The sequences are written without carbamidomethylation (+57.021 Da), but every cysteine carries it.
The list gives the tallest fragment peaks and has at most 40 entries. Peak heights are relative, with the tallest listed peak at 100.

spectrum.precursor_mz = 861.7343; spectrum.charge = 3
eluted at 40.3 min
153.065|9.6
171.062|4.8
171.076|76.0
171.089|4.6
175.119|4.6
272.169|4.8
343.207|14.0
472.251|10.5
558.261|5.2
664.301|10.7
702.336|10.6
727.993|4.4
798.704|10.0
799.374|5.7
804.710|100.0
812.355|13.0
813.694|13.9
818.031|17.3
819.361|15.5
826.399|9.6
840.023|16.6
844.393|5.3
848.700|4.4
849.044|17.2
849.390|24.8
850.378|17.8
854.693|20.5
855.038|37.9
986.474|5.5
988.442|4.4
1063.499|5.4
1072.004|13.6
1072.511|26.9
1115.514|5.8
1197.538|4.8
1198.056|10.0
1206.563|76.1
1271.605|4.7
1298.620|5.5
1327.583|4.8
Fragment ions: {"175.119": "y1 +R", "272.169": "y2 +P", "343.207": "y3 +A", "472.251": "y4 +E", "702.336": "y6 +TE", "986.474": "y8 +HF", "1115.514": "y9 +E", "558.261": "y9^2", "1327.583": "y11 +PD", "664.301": "y11^2", "1072.004": "y18^2", "1206.563": "y21^2 +PGD", "804.710": "y21^3", "799.374": "b14^2", "1063.499": "y18-NH3^2", "1197.538": "y21-H2O^2", "1198.056": "y21-NH3^2", "1072.511": "y18^2 isotope"}
Possible peptides:
1. [Acetyl]-EPGDQRPLGTYPDEHFTEEAPR - 90%
Calculated mass: 2582.1674 Da
Precursor error: +5.3 ppm
Explained intensity: 49%
Cleavages seen: 10 of 21
Precursor neutral mass: 2582.181 Da

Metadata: The biological material was derived from Homo sapiens. Cleaved with trypsin. Precursor fragmentation: HCD.